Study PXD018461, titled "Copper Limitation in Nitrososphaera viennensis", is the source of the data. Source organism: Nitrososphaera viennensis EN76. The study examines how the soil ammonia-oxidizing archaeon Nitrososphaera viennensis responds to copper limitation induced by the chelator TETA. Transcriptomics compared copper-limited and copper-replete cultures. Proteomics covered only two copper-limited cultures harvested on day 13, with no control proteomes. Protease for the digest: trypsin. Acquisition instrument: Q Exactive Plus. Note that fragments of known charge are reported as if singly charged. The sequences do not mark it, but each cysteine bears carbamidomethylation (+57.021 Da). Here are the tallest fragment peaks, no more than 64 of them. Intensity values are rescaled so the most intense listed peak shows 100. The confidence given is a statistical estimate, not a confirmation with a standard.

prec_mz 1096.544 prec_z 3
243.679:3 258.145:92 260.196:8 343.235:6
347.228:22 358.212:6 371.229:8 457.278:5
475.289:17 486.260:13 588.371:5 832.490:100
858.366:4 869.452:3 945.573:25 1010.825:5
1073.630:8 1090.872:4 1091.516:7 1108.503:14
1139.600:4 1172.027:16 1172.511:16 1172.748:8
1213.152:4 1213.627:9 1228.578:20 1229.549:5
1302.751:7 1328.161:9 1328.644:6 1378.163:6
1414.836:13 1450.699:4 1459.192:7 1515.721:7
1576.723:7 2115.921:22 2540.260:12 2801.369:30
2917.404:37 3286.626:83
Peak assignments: 260.196 is y2, 347.228 is y3, 475.289 is y4, 588.371 is y5, 832.490 is y7, 945.573 is y8, 1073.630 is y9, 1414.836 is y12, 1139.600 is y19(2+), 2540.260 is y21, 1328.161 is y22(2+), 2917.404 is y24, 1459.192 is y24(2+), 1515.721 is y25(2+), 1010.825 is y25(3+), 258.145 is b3, 371.229 is b4, 486.260 is b5, 1576.723 is b14, 2115.921 is b18, 1172.027 is b20(2+), 1228.578 is b21(2+), 457.278 is y4-H2O, 1450.699 is y24-NH3(2+), 343.235 is a4, 1090.872 is precursor-NH3(3+), 358.212 is int LPF
Matches:
- SGIIDFDDFAHSRDHCLEVQLPFLQSIK	very strong, 99%
Modified residues: only the fixed ones; Chemical formula: C147H223N39O45S; Cleavages seen: 16 of 27; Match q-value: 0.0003; Protein match: MEMO1 family protein NVIE_011860 (NVIE_011860, A0A060HQJ8); Position in protein: 130-157; Protein's organism: Nitrososphaera viennensis